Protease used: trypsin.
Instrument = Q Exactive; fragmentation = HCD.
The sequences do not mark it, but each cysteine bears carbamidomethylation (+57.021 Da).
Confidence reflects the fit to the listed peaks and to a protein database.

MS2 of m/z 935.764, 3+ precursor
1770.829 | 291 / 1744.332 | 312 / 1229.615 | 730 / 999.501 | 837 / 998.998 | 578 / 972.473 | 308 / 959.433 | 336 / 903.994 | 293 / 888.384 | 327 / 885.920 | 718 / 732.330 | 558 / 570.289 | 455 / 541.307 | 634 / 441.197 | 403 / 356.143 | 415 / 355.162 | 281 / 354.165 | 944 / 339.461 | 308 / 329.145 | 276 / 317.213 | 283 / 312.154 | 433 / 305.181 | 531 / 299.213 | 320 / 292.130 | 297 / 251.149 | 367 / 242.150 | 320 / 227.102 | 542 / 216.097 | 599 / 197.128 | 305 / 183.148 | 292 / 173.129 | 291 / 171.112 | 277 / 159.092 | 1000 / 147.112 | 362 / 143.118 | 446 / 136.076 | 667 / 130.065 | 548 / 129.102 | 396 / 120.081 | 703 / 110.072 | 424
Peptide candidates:
  (pyro)-QELSQYGVM(ox)PEEWGGEAQFVHVSAK, probability 0.90
Molecular formula: C125H181N31O41S
Calculated mass: 2804.2752 Da
Matched intensity: 56%
Bonds covered: 8 of 24
Order taken from the database: Q1-L3, Q5-V8, P10-W13, G14-V20, H21-V22, S23-A24
Annotation: {"Imm-W": 159.092, "b3": 354.165, "y12": 1229.615, "y16 2+": 885.920, "Imm-F": 120.081, "Imm-Y": 136.076, "y5": 541.307, "int(SQ)": 216.097, "int(PE)": 227.102, "y3": 305.181, "Imm-H": 110.072, "int(PEE)": 356.143, "b4": 441.197, "y1-H2O": 129.102, "y1": 147.112, "y17 2+": 959.433, "int(QY)": 292.130, "y16": 1770.829, "int(EAQ)": 329.145}